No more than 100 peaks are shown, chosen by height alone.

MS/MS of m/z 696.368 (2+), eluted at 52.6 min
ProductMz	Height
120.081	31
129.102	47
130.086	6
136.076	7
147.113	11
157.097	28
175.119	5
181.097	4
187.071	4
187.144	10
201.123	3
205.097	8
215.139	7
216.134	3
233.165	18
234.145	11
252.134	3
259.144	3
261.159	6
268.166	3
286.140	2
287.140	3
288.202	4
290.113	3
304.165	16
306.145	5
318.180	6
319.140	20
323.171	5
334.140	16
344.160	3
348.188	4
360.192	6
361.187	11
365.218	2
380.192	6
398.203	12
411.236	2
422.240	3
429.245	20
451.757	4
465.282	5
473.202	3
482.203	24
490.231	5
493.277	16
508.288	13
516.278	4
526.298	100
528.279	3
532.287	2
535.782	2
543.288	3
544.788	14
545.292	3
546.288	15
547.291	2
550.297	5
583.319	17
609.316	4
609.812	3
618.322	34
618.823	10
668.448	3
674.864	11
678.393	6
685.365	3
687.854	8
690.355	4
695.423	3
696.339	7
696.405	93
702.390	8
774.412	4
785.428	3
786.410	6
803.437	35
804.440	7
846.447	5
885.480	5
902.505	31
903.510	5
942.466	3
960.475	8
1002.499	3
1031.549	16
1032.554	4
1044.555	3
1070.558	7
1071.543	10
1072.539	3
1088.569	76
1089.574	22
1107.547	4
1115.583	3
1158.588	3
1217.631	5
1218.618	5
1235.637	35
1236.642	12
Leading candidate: [Carbamyl]-LFGEVTRPTNSK
Est. probability: 99%
Runners-up: none
Chemical formula: C60H98N18O20 | Theoretical neutral mass: 1390.7205 Da | Explained intensity: 55% | Species: Homo sapiens
Explained peaks: 147.113 (y1 +K); 234.145 (y2 +S); 348.188 (y3 +N); 546.288 (y5 +PT); 702.390 (y6 +R); 803.437 (y7 +T); 902.505 (y8 +V); 451.757 (y8(2+)); 1031.549 (y9 +E); 516.278 (y9(2+)); 1088.569 (y10 +G); 544.788 (y10(2+)); 1235.637 (y11 +F); 618.322 (y11(2+)); 157.097 (b1 +[Carbamyl]-L); 304.165 (b2 +F); 361.187 (b3 +G); 490.231 (b4 +E); 846.447 (b7 +VTR); 1044.555 (b9 +PT); 1158.588 (b10 +N); 130.086 (y1-NH3); 216.134 (y2-H2O); 528.279 (y5-H2O); 685.365 (y6-NH3); 785.428 (y7-H2O); 786.410 (y7-NH3); 885.480 (y8-NH3); 1070.558 (y10-H2O); 1071.543 (y10-NH3); 535.782 (y10-H2O(2+)); 1217.631 (y11-H2O); 1218.618 (y11-NH3); 609.316 (y11-H2O(2+)); 129.102 (a1); 687.854 (p-NH3(2+)); 187.071 (internal GE); 201.123 (internal VT); 205.097 (internal FG); 286.140 (internal GEV); 334.140 (internal FGE); 120.081 (immonium F); 545.292 (y10(2+) isotope); 547.291 (y5 isotope); 618.823 (y11(2+) isotope); 804.440 (y7 isotope); 903.510 (y8 isotope); 1032.554 (y9 isotope); 1072.539 (y10-NH3 isotope); 1089.574 (y10 isotope); 1236.642 (y11 isotope)

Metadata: Organism of origin: Homo sapiens. Sample conditions: clinical group: histologically normal; time: adult; material: CD4+ T cells; extract: basic reversed-phase peptide fractionation; method: basic reversed-phase fractionation, LTQ Orbitrap Elite; fraction: 22. The protein sample was treated with trypsin for digestion. These are HCD spectra.